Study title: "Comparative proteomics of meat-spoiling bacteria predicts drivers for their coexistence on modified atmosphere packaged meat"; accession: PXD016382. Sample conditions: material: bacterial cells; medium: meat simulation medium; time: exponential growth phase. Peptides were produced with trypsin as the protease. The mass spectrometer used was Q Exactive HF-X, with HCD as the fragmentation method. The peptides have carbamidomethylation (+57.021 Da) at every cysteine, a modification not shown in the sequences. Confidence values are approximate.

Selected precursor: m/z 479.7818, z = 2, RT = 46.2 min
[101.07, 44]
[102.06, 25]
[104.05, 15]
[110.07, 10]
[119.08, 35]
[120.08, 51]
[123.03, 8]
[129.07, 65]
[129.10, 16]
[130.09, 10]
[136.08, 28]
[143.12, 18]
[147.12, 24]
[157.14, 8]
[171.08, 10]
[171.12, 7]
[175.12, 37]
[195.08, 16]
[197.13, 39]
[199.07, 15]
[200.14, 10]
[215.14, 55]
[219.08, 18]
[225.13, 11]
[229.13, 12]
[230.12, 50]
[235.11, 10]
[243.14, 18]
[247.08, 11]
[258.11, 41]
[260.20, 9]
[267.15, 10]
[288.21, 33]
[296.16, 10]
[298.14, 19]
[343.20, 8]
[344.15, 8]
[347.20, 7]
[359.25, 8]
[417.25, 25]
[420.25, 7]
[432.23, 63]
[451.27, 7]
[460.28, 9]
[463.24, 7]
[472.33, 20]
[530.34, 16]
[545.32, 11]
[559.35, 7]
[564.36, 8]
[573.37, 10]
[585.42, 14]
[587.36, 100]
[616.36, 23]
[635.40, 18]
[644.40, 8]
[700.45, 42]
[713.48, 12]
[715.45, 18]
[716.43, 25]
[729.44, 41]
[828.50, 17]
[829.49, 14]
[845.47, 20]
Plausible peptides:
* TQLALPGMK, 0.95
Calculated mass: 957.5317 Da
Precursor error: +18.0 ppm
Matched intensity: 22%
Bond coverage: 5 of 8
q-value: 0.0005
Protein: Quinol oxidase subunit 1 (qoxB, A0A2X0QZM3)
Position in protein: 83-91
Taxon: Brochothrix thermosphacta
Neutral mass: 957.549 Da
Residues whose order the peaks leave open: T1-Q2, P6-M8
Peak identities: y4 = 432.23, b2 = 230.12, Imm-Q = 101.07, y7 = 729.44, y1 = 147.12, y6 = 616.36, y1-H2O = 129.10, Imm-M = 104.05, y5 = 545.32, y1-NH3 = 130.09, b3 = 343.20
Likely co-fragmented peptide: GAELGIEIR/2 at m/z 479.28, with b2 = 129.07, y1 = 175.12, b3 = 258.11, y2 = 288.21, y3 = 417.25, y4 = 530.34, y5 = 587.36, y6 = 700.45, y7 = 829.49